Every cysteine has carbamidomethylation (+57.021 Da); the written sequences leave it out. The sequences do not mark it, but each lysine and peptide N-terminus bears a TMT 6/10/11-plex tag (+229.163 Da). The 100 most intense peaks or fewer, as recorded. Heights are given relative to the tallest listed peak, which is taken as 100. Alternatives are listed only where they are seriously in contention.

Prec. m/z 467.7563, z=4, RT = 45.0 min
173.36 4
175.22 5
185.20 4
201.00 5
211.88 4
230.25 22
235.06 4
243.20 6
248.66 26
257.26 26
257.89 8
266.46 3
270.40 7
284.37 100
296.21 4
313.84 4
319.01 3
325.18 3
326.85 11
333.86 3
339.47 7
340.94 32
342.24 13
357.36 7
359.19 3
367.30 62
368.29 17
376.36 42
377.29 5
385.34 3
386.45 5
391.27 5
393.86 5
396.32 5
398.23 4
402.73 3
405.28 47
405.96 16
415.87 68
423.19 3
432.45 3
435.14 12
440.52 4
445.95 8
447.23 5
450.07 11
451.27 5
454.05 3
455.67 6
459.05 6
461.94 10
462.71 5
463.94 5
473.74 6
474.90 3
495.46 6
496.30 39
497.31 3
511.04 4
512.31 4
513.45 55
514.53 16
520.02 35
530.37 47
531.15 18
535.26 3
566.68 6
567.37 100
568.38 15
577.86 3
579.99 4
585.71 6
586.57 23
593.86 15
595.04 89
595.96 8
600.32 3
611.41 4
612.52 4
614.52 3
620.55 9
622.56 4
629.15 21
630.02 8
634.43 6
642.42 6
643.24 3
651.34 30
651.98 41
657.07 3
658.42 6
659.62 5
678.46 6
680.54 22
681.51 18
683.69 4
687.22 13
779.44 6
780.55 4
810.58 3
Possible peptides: {"HEALENDFAVHK": "99%"}
Modifications: only the fixed ones
Intensity explained: 64%
Protein's organism: Mus musculus
Labelled peaks:
248.66 → b2 2+
257.26 → y2 2+
284.37 → b3 2+
340.94 → b4 2+
342.24 → y4 2+
367.30 → b1
368.29 → b1 M+1
376.36 → y1
377.29 → y1 M+1
405.28 → b5 2+
415.87 → y5 2+
496.30 → b2
497.31 → b2 M+1
513.45 → y2
514.53 → y2 M+1
520.02 → b7 2+
530.37 → y7 2+
567.37 → b3
568.38 → b3 M+1
595.04 → y8 2+
629.15 → b9 2+
651.34 → y9 2+
680.54 → b4
687.22 → y10 2+

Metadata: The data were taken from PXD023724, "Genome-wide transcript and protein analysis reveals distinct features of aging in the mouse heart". This sample is of Mus musculus origin. Cross-sectional aging study of hearts from genetically diverse Diversity Outbred mice at 6, 12 and 18 months of age, combining transcriptome and TMT proteome data to find age-related changes and genetic loci modulating them. Ten mice of mixed age and sex were labelled per TMT 10-plex batch, and each batch was fractionated. Conditions of this sample: strain: Diversity Outbred; material: heart; mixed in run: 10 mice of ages 6, 12 and 18 months, both sexes. Enzyme: trypsin. The peptide ions were fragmented by CID; the mass spectrometer was Orbitrap Fusion. Fragment m/z values are accurate only to about 0.5.